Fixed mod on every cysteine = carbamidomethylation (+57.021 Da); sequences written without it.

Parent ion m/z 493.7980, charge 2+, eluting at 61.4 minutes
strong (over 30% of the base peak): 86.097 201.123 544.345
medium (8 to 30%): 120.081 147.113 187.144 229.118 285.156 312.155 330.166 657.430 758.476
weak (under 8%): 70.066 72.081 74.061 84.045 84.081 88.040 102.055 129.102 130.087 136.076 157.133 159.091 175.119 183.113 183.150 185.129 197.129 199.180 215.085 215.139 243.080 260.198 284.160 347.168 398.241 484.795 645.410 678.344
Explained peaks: {"y1 +K": 147.113, "y2 +L": 260.198, "y5 +GNL": 544.345, "y6 +I": 657.430, "y7 +T": 758.476, "b2 +DL": 229.118, "b3 +T": 330.166, "y1-H2O": 129.102, "y1-NH3": 130.087, "b3-H2O": 312.155, "a1": 88.040, "a2": 201.123, "precursor-H2O^2": 484.795, "int. LT-CO": 187.144, "int. LT-H2O": 197.129, "int. LT": 215.139, "int. IGN": 285.156, "int. IGNL": 398.241, "imm. T": 74.061, "imm. K-NH3": 84.081, "imm. L/I": 86.097}
Best hit: DLTIGNLLK, probability 0.99
PTMs: none
Molecular formula: C44H79N11O14
Cleavages seen: 5 of 8
Taxon: Psylliodes chrysocephalus
Observed mass: 985.581 Da
Order taken from the database: D1-L2, G5-L7

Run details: Sample source (organism): Psylliodes chrysocephalus. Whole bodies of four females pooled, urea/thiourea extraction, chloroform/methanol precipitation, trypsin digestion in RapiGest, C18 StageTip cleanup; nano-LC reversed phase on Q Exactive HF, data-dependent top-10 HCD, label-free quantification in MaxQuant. Digestion: trypsin. MS/MS fragmentation: HCD.